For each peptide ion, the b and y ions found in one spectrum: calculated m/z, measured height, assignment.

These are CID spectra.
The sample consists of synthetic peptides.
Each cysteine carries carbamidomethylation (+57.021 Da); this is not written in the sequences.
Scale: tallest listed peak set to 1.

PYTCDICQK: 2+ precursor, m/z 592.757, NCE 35
261.123 0.21 (b2), 275.171 0.02 (y2)
362.171 0.09 (b3), 412.175 0.01 (y6 2+)
435.202 0.20 (y3), 462.699 0.04 (y7 2+)
522.202 0.06 (b4), 544.231 0.10 (y8 2+)
548.286 0.27 (y4), 637.229 0.21 (b5)
663.313 0.11 (y5), 750.313 0.07 (b6)
823.344 0.23 (y6), 910.343 0.05 (b7)
924.391 1.00 (y7), 1038.402 0.07 (b8)
1087.455 0.15 (y8)

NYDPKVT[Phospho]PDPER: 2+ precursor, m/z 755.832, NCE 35
278.114 0.09 (b2), 359.182 0.02 (b6 2+)
393.140 0.08 (b3), 401.214 0.68 (y3)
449.689 0.02 (b7 2+), 490.193 0.01 (b4)
498.215 0.02 (b8 2+), 511.239 0.48 (y8 2+)
516.241 0.02 (y4), 555.729 0.05 (b9 2+)
559.766 1.00 (y9 2+), 613.294 0.66 (y5)
617.279 0.12 (y10 2+), 618.288 0.03 (b5)
668.776 0.01 (b11 2+), 698.811 0.30 (y11 2+)
717.357 0.11 (b6), 794.308 0.09 (y6)
893.376 0.06 (y7), 898.371 0.06 (b7)
995.423 0.02 (b8), 1021.471 0.06 (y8)
1110.450 0.26 (b9), 1118.524 0.30 (y9)
1233.551 0.02 (y10), 1336.546 0.02 (b11)

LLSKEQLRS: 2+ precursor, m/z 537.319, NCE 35
227.175 0.10 (b2), 262.151 0.05 (y2)
314.207 0.04 (b3), 375.235 0.07 (y3)
380.719 0.14 (y6 2+), 406.747 0.02 (b7 2+)
424.235 1.00 (y7 2+), 442.302 0.03 (b4)
480.777 0.32 (y8 2+), 484.798 0.41 (b8 2+)
503.294 0.21 (y4), 571.345 0.05 (b5)
632.336 0.55 (y5), 699.404 0.02 (b6)
760.431 0.14 (y6), 812.488 0.04 (b7)
847.463 0.60 (y7)

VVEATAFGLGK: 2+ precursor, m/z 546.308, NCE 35
199.144 0.22 (b2), 204.134 0.07 (y2)
317.218 0.02 (y3), 328.187 0.09 (b3)
374.240 0.12 (y4), 399.224 0.10 (b4)
447.240 0.08 (y9 2+), 496.774 0.04 (y10 2+)
500.271 0.08 (b5), 521.308 0.19 (y5)
571.309 0.09 (b6), 592.345 0.17 (y6)
693.393 0.25 (y7), 718.377 0.06 (b7)
764.430 0.29 (y8), 775.398 0.02 (b8)
888.483 0.12 (b9), 893.473 1.00 (y9)
945.504 0.02 (b10), 992.541 0.02 (y10)

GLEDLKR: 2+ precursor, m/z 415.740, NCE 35
171.113 0.26 (b2), 175.119 0.17 (y1)
266.166 0.02 (y4 2+), 300.155 0.03 (b3)
303.214 0.13 (y2), 330.687 0.40 (y5 2+)
387.229 0.18 (y6 2+), 528.266 0.06 (b5)
531.325 0.62 (y4), 660.367 1.00 (y5)

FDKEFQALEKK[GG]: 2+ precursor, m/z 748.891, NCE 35
261.156 0.23 (y1), 263.103 0.02 (b2)
389.251 0.35 (y2), 391.198 0.07 (b3)
415.740 0.01 (y6 2+), 433.706 0.02 (b7 2+)
489.274 0.07 (y7 2+), 490.248 0.09 (b8 2+)
518.293 0.25 (y3), 520.240 0.29 (b4)
554.769 0.03 (b9 2+), 617.843 1.00 (y9 2+)
618.817 0.07 (b10 2+), 631.377 0.43 (y4)
667.309 0.19 (b5), 675.357 0.17 (y10 2+)
702.414 0.50 (y5), 795.367 0.19 (b6)
830.473 0.20 (y6), 866.404 0.21 (b7)
977.541 0.48 (y7), 979.488 0.28 (b8)
1106.584 0.33 (y8), 1108.531 0.25 (b9)
1234.679 0.03 (y9), 1236.626 0.29 (b10)
1349.706 0.04 (y10)